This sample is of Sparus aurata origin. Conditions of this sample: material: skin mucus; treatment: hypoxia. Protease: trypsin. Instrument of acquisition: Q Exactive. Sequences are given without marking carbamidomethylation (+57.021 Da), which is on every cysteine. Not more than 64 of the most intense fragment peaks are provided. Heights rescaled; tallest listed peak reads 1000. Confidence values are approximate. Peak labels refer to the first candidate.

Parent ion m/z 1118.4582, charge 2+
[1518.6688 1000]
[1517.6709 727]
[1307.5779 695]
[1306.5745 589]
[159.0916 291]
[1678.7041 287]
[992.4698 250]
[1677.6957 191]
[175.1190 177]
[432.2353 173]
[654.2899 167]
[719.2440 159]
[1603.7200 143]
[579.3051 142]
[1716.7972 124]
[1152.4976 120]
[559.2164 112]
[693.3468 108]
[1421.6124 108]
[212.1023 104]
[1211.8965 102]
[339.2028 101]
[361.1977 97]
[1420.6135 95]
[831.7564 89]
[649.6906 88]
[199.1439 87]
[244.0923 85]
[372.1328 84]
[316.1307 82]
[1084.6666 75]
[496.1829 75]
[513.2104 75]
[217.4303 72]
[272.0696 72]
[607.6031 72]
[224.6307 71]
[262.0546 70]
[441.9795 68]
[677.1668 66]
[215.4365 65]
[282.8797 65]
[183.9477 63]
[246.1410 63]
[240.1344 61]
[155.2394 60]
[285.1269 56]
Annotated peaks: 175.1190 [y1 +R], 361.1977 [y2 +W], 432.2353 [y3 +A], 579.3051 [y4 +F], 693.3468 [y5 +N], 992.4698 [y8 +GNQ], 1152.4976 [y9 +C], 1306.5745 [y11 +PG], 1420.6135 [y12 +N], 1517.6709 [y13 +P], 1677.6957 [y14 +C], 244.0923 [b3 +AGD], 559.2164 [b5 +WE], 719.2440 [b6 +C], 212.1023 [internal-PN], 316.1307 [internal-WE], 372.1328 [internal-CPN], 159.0916 [immonium W], 1307.5779 [y11 iso1], 1421.6124 [y12 iso1], 1518.6688 [y13 iso1], 1678.7041 [y14 iso1]
Proposed peptide: AGDWECPNPGCGNQNFAWR [secure]
Modifications: only the fixed ones
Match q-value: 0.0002
Species: Sparus aurata